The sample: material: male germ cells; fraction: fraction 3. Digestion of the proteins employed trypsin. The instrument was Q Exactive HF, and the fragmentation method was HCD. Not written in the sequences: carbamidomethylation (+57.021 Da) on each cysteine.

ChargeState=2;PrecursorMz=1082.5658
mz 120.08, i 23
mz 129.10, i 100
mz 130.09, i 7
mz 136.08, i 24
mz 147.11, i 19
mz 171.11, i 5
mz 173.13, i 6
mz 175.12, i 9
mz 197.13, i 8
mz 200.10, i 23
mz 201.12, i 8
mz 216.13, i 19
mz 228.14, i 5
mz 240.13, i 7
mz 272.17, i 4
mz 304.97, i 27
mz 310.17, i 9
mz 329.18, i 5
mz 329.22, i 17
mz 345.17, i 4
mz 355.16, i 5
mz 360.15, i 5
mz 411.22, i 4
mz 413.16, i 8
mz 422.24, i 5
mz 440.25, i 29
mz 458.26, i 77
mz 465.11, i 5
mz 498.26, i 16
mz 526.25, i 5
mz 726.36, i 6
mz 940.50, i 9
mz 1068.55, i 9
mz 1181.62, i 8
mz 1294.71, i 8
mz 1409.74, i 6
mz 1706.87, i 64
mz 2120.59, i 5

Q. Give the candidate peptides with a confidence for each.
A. LSKEPAEDILQTLLDSTYK (secure, 99%)

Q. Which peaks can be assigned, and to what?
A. y1-H2O (129.10), b4 (458.26), y15 (1706.87), b4-H2O (440.25), imm Y (136.08), y1 (147.11), int. SK (216.13), b3 (329.22), y4 (498.26), y8 (940.50), y2 (310.17), y9 (1068.55), int. PAED (413.16), y10 (1181.62), y11 (1294.71), b2 (201.12), y1-NH3 (130.09), a2 (173.13), y12 (1409.74), y6 (726.36), int. PAEDI (526.25), y3 (411.22), int. SKE (345.17)